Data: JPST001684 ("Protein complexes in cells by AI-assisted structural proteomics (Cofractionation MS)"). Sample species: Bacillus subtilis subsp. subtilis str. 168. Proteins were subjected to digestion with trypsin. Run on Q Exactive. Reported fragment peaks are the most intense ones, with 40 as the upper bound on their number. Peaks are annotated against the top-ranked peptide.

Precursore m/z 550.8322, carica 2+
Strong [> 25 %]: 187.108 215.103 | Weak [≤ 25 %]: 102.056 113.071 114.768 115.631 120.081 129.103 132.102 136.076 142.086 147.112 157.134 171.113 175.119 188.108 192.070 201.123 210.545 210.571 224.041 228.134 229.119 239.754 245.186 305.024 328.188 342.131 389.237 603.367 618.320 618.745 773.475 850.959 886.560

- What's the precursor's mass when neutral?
  A neutral mass of 1099.650 Da follows from (m/z − 1.00728) × 2.

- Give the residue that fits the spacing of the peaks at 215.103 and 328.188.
  Peak-to-peak difference 113.085; matches leucine or isoleucine (L/I), residue mass 113.084.

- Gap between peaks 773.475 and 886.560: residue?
  The spacing of 113.085 matches leucine or isoleucine (L/I), whose residue mass is 113.084.

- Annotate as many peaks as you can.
  m/z 147.112: y1
m/z 389.237: y3
m/z 603.367: y5
m/z 773.475: y7
m/z 886.560: y8
m/z 215.103: b2
m/z 328.188: b3
m/z 129.103: y1-H2O
m/z 187.108: a2
m/z 171.113: internal LG
m/z 102.056: immonium E

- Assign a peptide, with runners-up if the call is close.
  DVLGLTLLEK
Estimated probability: 99%